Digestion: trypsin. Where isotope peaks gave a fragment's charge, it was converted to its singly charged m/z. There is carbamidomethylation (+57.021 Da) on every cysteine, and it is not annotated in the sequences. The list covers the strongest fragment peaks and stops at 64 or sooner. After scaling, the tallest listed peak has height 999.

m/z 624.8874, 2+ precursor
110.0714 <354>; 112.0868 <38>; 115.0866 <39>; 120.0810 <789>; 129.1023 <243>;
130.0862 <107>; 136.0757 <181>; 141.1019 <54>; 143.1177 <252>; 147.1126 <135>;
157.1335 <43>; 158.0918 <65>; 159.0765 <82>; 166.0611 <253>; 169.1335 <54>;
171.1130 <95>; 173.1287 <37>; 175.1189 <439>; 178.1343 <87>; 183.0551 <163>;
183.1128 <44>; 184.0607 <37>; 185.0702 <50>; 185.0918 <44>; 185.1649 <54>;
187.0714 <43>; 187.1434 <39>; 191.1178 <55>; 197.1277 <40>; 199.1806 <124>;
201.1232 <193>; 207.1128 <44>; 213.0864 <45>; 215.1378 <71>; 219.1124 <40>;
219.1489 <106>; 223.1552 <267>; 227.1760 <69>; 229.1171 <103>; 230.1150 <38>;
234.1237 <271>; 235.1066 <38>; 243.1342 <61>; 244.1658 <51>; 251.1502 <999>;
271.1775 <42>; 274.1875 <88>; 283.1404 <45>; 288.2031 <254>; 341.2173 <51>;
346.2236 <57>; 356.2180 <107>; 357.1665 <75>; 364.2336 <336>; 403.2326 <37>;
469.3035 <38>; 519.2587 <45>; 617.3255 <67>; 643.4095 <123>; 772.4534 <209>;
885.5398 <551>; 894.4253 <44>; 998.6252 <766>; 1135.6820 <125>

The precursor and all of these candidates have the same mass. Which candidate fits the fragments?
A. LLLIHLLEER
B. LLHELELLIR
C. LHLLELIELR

The answer is C, LHLLELIELR. b and y ion matches: 3 for A, 7 for B and 9 for C.

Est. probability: 0.99
Fragment assignments:
- Imm-H, 110.0714
- Imm-R-NH3, 112.0868
- y1-NH3, 158.0918
- y1, 175.1189
- internal LL-CO, 199.1806
- internal LE-CO, 215.1378
- a2, 223.1552
- internal LL, 227.1760
- internal LE, 243.1342
- b2, 251.1502
- y2-NH3, 271.1775
- y2, 288.2031
- b3-H2O, 346.2236
- internal LLE, 356.2180
- b3, 364.2336
- internal LLEL, 469.3035
- y5, 643.4095
- y6, 772.4534
- y7, 885.5398
- y8, 998.6252
- y9, 1135.6820